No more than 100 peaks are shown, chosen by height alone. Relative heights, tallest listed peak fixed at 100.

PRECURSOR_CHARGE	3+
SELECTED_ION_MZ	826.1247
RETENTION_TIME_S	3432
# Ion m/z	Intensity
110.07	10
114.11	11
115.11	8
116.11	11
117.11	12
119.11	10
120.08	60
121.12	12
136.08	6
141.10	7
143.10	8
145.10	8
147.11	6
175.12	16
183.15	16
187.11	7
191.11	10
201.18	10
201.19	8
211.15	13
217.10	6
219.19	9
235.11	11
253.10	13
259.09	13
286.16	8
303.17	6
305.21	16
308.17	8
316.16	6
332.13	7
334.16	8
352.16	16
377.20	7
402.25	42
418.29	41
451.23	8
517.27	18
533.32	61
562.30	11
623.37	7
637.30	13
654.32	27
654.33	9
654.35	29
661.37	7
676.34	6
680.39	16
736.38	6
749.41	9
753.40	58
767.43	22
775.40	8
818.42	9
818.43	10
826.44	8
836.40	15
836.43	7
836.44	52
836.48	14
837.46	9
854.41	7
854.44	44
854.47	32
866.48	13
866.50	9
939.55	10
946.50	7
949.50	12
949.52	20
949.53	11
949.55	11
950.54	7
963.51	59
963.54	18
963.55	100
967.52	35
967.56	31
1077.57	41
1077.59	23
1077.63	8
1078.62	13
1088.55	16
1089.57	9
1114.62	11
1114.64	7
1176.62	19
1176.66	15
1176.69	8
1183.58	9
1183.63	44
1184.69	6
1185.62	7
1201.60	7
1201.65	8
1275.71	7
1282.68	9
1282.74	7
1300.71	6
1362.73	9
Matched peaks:
- y1, 175.12
- y2, 303.17
- y3, 402.25
- y4, 517.27
- y5, 654.33
- y6, 753.40
- y6(2+), 377.20
- y7, 866.48
- y8, 963.54
- y9, 1077.57
- y10, 1176.66
- y11, 1275.71
- y12, 1362.73
- b1, 418.29
- b2, 533.32
- b3, 680.39
- b4, 767.43
- b5, 854.47
- b6, 967.56
- b7, 1114.62
- b8, 1201.65
- b9, 1300.71
- y2-17, 286.16
- y5-17, 637.30
- y6-17, 736.38
- y8-17, 946.50
- y17-18(2+), 963.51
- b4-18, 749.41
- b5-18, 836.44
- b6-18, 949.53
- b8-18, 1183.63
- b9-18, 1282.68
- a6, 939.55
- int(PI-28), 183.15
- int(SV), 187.11
- int(PI), 211.15
- int(FS-18), 217.10
- int(FS), 235.11
- int(HD), 253.10
- int(VHDV), 451.23
- int(PIVHD), 562.30
- int(PIVHDV), 661.37
- imm H, 110.07
- tag ion, 305.21
- reporter, 114.11
- reporter, 115.11
- reporter, 116.11
- reporter, 117.11
- reporter, 119.11
- reporter, 121.12
- b6-18 M+1, 950.54
Rank 1: [iTRAQ8plex]-IDFSSIFSVVNPIVHDVQR
Probability correct: 99%
Precursor mass error: +3.8 ppm
Share of listed intensity explained: 56%
Bonds covered: 18 of 18
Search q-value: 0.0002
Residues the ladder does not order: none

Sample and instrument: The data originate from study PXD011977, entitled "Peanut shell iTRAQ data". The sample was prepared from Arachis hypogaea. Sample details: run type: fraction series; material: shell; extract: high-pH reversed-phase peptide fraction; itraq channels: mixed treatment conditions. The digestion used trypsin. The mass spectrometer used for acquisition was TripleTOF 5600.